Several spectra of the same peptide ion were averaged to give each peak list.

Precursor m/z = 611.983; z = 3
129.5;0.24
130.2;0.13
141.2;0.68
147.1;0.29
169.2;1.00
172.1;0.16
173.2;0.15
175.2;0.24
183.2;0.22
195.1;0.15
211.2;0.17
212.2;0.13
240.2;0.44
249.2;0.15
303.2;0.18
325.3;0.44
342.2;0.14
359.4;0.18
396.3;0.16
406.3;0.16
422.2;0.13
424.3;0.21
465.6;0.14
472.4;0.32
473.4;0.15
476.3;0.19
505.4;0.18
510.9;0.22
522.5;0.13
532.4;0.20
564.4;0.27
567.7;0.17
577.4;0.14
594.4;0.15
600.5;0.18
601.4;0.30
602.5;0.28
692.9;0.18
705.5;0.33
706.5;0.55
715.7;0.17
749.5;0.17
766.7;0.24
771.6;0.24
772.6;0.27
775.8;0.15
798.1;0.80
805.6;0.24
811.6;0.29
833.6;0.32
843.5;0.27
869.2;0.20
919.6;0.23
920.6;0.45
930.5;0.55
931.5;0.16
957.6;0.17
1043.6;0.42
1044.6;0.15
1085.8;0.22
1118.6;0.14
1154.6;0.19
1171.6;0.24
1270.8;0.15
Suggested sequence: PAAPLNVQISHDDESIK
Confidence: almost certain
Mods: none
Molecular formula: C79H128N22O28
Backbone bonds with an ion: 13 of 16
Order taken from the database: E14-I16
Annotation: y1+ +K (147.1), y4+ +ESI (476.3), y6+ +DD (706.5), y7+ +H (843.5), y8+ +S (930.5), y9+ +I (1043.6), y9++ (522.5), y10+ +Q (1171.6), y11+ +V (1270.8), y12++ +N (692.9), y13++ +L (749.5), y14++ +P (798.1), y15++ +A (833.6), y16++ +A (869.2), b2+ +PA (169.2), b3+ +A (240.2), b6+ +PLN (564.4), b8++ +VQ (396.3), y1-NH3+ (130.2), y10-NH3+ (1154.6), a2+ (141.2), y8+ isotope (931.5), y9+ isotope (1044.6)

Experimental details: Taxon: Zea mays. For these spectra the fragmentation method was HCD. Fragment m/z values are accurate only to about 0.5.